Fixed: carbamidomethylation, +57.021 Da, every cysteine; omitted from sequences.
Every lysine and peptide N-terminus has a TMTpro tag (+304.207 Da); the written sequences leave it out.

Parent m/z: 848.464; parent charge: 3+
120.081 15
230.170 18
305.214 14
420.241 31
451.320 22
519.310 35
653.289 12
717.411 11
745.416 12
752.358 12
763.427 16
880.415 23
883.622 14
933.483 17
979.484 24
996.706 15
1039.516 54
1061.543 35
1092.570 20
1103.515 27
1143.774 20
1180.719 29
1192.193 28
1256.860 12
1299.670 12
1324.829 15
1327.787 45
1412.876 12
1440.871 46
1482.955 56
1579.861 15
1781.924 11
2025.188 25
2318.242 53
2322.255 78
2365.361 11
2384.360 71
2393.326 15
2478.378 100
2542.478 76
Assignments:
* 1103.515 = y9
* 1180.719 = b5
* 1327.787 = b6 +F
* 1440.871 = b7 +L
* 1039.516 = y9-64
* 1299.670 = y11-64
* 1412.876 = a7
* 120.081 = Imm-F
* 305.214 = tag ion
Interpretation: SNKLEFLPEEIGQM[Oxidation]QR
Posterior probability: 0.60
Other contenders: none
Another precursor seems to contribute: DVPTSEQPELFLKK/3 at m/z 848.50, with y1 451.320, b2 519.310, b4 717.411, y2 883.622, b6 933.483, y3 996.706, b7 1061.543, y4 1143.774, y5 1256.860, y7 1482.955, y12 2025.188

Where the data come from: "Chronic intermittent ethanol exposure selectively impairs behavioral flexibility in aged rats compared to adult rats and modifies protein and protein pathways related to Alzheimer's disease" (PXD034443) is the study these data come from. The biological material was derived from Rattus norvegicus. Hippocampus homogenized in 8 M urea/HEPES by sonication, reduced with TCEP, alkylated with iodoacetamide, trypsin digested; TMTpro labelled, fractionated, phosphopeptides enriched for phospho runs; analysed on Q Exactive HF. Recorded for this sample: material: hippocampus; time: aged (70 weeks old at start); tmt mix: ethanol gavage and water gavage rats; fraction: 4. Cleavage enzyme: trypsin. For these measurements the instrument was Q Exactive HF.